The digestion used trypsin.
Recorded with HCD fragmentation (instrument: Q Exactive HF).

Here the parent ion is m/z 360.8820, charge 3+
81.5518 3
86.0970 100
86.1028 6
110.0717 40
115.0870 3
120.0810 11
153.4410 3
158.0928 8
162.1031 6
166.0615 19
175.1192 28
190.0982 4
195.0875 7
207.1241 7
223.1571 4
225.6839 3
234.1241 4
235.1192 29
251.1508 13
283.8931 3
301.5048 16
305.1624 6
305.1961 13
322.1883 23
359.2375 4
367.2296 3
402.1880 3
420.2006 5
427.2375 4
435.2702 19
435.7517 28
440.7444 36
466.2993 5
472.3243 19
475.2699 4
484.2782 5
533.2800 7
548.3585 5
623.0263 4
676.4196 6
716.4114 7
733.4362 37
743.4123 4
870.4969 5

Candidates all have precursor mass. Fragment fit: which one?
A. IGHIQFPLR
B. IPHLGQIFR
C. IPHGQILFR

Select C (IPHGQILFR). Matches (b and y ions) = 2 for A, 7 for B and 10 for C.

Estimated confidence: very strong
Annotated peaks: y1 = 175.1192, y2 = 322.1883, y3 = 435.2702, y4 = 548.3585, y5 = 676.4196, y6 = 733.4362, y7 = 870.4969, y7++ = 435.7517, y8++ = 484.2782, b5 = 533.2800, y1-NH3 = 158.0928, y2-NH3 = 305.1624, y6-NH3 = 716.4114, y7-NH3++ = 427.2375, int HG = 195.0875, int PH-CO = 207.1241, int PH = 235.1192, int PHGQ = 420.2006, immonium L/I = 86.0970, immonium H = 110.0717, immonium F = 120.0810